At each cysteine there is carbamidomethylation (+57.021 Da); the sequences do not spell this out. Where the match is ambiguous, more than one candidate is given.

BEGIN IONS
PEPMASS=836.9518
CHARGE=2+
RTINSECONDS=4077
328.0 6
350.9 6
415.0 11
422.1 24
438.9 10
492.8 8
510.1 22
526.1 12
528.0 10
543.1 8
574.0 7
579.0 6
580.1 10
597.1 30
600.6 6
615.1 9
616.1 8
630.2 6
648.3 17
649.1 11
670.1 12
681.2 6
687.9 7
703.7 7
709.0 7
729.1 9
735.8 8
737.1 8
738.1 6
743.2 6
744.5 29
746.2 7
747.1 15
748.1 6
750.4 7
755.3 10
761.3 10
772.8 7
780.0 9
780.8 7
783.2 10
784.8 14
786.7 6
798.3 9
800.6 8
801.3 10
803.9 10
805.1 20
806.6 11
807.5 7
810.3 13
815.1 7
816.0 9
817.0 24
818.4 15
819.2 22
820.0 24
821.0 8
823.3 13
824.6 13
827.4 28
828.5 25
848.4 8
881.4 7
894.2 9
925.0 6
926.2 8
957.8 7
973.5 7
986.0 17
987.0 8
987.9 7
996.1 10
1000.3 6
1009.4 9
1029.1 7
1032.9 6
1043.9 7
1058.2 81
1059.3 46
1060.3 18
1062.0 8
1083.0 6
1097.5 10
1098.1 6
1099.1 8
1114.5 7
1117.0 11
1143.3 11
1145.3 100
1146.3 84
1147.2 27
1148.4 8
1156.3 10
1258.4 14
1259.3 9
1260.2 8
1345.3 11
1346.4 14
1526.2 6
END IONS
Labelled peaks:
y5 648.3
y6 +V 747.1
y9 +PDV 1058.2
y10 +S 1145.3
y11 +I 1258.4
y12 +S 1345.3
y14^2 +AA 744.5
b4 328.0
b5 +S 415.0
b6 +I 528.0
b7 +S 615.1
b10 +PDV 926.2
y6-18 729.1
b6-18 510.1
b7-18 597.1
y6+i 748.1
y9+i 1059.3
y10+i 1146.3
y11+i 1259.3
Suggested sequence: GQAASISPDVVQM[Oxidation]LLK
P(correct): 99%
PTMs: oxidation on M13; Intensity explained: 38%; Bonds covered: 7 of 15; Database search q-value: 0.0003

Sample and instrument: Proteolysis was carried out with trypsin. For these spectra the fragmentation method was CID. MS2 resolution: low (0.5 m/z tolerance).